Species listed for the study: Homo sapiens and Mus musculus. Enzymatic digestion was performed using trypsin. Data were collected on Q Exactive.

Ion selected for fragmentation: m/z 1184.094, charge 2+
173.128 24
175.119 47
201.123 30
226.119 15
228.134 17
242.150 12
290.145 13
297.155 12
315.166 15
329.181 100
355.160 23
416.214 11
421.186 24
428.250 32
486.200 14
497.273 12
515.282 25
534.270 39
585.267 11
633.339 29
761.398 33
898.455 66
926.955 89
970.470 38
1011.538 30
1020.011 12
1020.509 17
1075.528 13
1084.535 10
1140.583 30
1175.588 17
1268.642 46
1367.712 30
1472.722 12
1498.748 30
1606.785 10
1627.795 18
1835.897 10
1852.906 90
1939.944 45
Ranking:
1. SLQVSPQEMVQEIHQVLMDR (prob. 0.99)
Monoisotopic mass: 2366.1723 Da
Bonds covered: 17 of 19
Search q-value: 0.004
Interpreted peaks:
- 173.13: a2
- 175.12: y1
- 201.12: b2
- 226.12: int. PQ
- 228.13: int. QV
- 242.15: int. LQ
- 290.15: y2
- 297.16: int. QVS-H2O
- 315.17: int. QVS
- 329.18: b3
- 355.16: int. PQE
- 421.19: y3
- 428.25: b4
- 486.20: int. PQEM
- 497.27: b5-H2O
- 515.28: b5
- 534.27: y4
- 585.27: int. PQEMV
- 633.34: y5
- 761.40: y6
- 898.46: y7
- 926.96: y15++
- 970.47: y16++
- 1011.54: y8
- 1020.01: y17++
- 1020.51: y17++ iso1
- 1075.53: y18-NH3++
- 1140.58: y9
- 1175.59: parent-NH3++
- 1268.64: y10
- 1367.71: y11
- 1498.75: y12
- 1606.79: b14
- 1627.80: y13
- 1852.91: y15
- 1939.94: y16